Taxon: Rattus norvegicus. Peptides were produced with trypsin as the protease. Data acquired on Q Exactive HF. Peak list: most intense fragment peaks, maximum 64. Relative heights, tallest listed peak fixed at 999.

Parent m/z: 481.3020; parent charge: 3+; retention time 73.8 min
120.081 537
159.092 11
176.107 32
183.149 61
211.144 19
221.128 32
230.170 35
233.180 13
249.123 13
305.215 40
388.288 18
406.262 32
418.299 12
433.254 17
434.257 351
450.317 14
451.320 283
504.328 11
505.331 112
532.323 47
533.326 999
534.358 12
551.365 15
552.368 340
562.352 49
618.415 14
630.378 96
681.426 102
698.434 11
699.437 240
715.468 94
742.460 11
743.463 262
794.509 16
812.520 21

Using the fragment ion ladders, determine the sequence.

Precursor (3+) at m/z 481.3020: neutral mass 1440.884 Da.

y ladder (C-terminus first), start = water + proton (19.018):
y1 451.320: +432.302 = K(+304.21)
y2 552.368: +101.048 = T
y3 699.437: +147.069 = F
y4 812.520: +113.083 = L/I
Difference between MH+ and the last y ion: 629.37 = a stretch that the mass alone does not identify

b-ion ladder, read starting at the N-terminus, from a single proton (1.007):
b1 434.257: +433.250 = E with the terminal +304.21
b2 533.326: +99.069 = V
b3 630.378: +97.052 = P
b4 743.463: +113.085 = L/I
Last b -> MH+ - H2O (whole peptide): 680.42 = a stretch that the mass alone does not identify

Calculated mass 1440.884 Da; matched peptide [TMTpro]-EVPIFTK[TMTpro]. The steps do not tell L from I, so the letters chosen there are not shown by the ladders.

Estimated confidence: 0.99
Ions assigned: 120.081 F immonium; 183.149 int. PI-CO; 211.144 int. PI; 221.128 int. FT-CO; 249.123 int. FT; 305.215 whole tag; 406.262 a1+; 434.257 b1+; 451.320 y1+; 505.331 a2+; 533.326 b2+; 534.358 y2-H2O+; 552.368 y2+; 630.378 b3+; 681.426 y3-H2O+; 699.437 y3+; 715.468 a4+; 743.463 b4+; 794.509 y4-H2O+; 812.520 y4+